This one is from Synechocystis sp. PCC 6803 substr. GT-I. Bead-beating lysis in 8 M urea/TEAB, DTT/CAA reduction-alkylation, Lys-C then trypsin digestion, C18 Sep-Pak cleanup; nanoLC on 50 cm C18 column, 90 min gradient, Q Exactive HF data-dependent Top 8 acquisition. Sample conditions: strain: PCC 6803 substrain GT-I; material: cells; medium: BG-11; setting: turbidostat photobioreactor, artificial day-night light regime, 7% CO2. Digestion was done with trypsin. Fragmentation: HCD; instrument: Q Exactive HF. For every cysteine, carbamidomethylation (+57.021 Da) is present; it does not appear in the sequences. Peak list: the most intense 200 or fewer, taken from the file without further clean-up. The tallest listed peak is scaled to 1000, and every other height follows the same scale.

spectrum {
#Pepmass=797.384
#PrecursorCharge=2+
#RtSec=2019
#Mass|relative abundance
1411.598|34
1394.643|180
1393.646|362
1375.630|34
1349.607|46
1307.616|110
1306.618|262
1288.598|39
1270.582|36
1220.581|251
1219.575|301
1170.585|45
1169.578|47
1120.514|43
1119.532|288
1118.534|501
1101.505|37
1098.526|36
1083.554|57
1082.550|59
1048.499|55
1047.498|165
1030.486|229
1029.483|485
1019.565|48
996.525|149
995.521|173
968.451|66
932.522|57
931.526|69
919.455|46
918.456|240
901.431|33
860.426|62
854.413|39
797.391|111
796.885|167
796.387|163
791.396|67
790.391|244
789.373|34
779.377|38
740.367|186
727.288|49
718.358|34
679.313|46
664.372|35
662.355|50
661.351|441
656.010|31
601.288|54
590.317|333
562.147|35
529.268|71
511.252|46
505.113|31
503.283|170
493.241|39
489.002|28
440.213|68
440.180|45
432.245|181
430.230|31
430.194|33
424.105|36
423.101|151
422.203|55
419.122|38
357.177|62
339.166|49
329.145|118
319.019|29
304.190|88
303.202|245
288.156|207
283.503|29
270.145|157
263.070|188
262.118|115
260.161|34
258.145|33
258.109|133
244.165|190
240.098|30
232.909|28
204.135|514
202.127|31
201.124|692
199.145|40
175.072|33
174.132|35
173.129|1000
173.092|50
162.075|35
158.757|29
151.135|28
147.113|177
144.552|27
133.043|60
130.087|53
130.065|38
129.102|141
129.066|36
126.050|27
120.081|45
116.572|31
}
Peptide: SLSSTAT[Formyl]QEASAEVGK
Conf.: 90%
Calculated monoisotopic mass: 1592.7530 Da
Intensity explained: 71%
Backbone bonds with an ion: 14 of 15
Protein: Large ribosomal subunit protein uL18 (rplR, P73305)
Measured neutral mass: 1592.753 Da
Order not fixed by the main ion series: S1-L2
Annotated peaks:
a(2)	173.13
b(2)	201.12
y(2)	204.14
y(11)	1118.53
y(10)-H2O	1029.48
y(7)	661.35
y(14)	1393.65
y(6)	590.32
y(12)	1219.58
y(11) M+1	1119.53
y(13)	1306.62
y(12) M+1	1220.58
y(3)	303.20
y(8)	790.39
y(9)	918.46
y(10)-H2O M+1	1030.49
b(3)	288.16
y(4)	432.25
y(14) M+1	1394.64
y(1)	147.11
y(5)	503.28
y(10)	1047.50
b(3)-H2O	270.15
y(1)-H2O	129.10
T[Formyl]Q internal	258.11
AT[Formyl]Q internal	329.15
y(13) M+1	1307.62
b(6)-H2O	529.27
y(8) M+1	791.40
b(4)-H2O	357.18
y(10) M+1	1048.50
y(12)-H2O++	601.29
y(1)-NH3	130.09
TA internal	173.09
y(7) M+1	662.36
y(9) M+1	919.46
y(13)-H2O	1288.60
y(11)-NH3	1101.51
a(2) M+1	174.13
y(14)-H2O	1375.63
a(3)	260.16
TAT[Formyl]Q internal	430.19
y(9)-NH3	901.43
SS internal	175.07
b(2) M+1	202.13
T[Formyl]Q-H2O internal	240.10